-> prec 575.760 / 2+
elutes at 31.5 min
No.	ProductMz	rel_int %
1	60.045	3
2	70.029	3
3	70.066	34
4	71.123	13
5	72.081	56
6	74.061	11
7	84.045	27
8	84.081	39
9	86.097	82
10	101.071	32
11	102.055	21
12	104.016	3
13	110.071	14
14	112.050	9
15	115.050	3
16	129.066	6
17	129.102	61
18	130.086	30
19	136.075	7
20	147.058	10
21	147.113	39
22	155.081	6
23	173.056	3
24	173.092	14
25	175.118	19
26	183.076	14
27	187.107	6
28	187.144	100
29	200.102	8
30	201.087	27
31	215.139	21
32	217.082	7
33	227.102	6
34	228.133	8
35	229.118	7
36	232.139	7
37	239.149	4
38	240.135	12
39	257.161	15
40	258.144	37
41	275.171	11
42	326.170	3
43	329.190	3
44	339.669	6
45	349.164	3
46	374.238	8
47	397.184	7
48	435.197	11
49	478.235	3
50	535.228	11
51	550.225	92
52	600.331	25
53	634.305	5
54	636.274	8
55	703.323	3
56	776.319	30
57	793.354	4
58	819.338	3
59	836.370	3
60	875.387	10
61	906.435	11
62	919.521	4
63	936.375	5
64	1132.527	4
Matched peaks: a(1) at 74.061, imm(E-H2O) at 84.045, imm(L/I) at 86.097, imm(Q) at 101.071, imm(E) at 102.055, y(1) at 175.118, a(2) at 187.144, b(2) at 215.139, y(2) at 349.164, y(4) at 535.228, y(5) at 636.274, y(8) at 936.375
Proposed peptide: TLGDQTGEC(+71.04)R (firm, 98%)
Modified residues: propionamide on C9
Monoisotopic mass: 1149.5084 Da
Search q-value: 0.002
Likely co-fragmented peptide: RYDDPEVQK (2+), giving y(1) at 147.113, y(2) at 275.171, y(3) at 374.238, b(3) at 435.197, b(4) at 550.225, y(5) at 600.331, b(6) at 776.319, b(7) at 875.387

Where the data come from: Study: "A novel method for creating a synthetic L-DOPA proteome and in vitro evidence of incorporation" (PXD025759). The sample material stems from Homo sapiens. Experimental condition: strain: SH-SY5Y; material: cell lysate tryptic digest (pooled, untreated cells); treatment: none (unconverted control digest); dose: none. The digest was prepared with trypsin. For these measurements the instrument was Q Exactive.